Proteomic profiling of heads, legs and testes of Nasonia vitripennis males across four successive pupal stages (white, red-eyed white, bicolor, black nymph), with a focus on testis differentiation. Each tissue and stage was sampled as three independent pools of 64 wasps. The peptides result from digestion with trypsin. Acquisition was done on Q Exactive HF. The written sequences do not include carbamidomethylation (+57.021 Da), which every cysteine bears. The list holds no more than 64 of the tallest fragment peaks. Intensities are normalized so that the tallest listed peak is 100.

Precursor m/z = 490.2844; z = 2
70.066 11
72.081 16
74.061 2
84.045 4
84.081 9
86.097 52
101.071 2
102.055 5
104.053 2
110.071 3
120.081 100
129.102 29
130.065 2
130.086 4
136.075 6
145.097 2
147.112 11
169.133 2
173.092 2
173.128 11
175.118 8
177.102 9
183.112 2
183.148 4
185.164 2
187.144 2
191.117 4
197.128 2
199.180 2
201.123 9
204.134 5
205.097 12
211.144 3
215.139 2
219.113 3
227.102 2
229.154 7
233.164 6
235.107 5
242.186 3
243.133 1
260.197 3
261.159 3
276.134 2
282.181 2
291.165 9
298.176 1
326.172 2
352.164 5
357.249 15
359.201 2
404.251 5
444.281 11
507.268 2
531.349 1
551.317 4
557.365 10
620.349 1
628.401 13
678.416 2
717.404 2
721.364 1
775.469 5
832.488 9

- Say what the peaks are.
  147.112  y1
260.197  y2
357.249  y3
444.281  y4
557.365  y5
628.401  y6
775.469  y7
832.488  y8
205.097  b2
352.164  b3
129.102  y1-H2O
130.086  y1-NH3
242.186  y2-H2O
177.102  a2
173.128  internal IS-CO
183.112  internal IS-H2O
183.148  internal PL-CO
191.117  internal FA-CO
201.123  internal IS
211.144  internal PL
219.113  internal FA
276.134  internal GFA
298.176  internal ISP
70.066  imm. P
84.081  imm. K-NH3
86.097  imm. L/I
120.081  imm. F

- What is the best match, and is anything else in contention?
  FGFAISPLK
Conf.: 0.99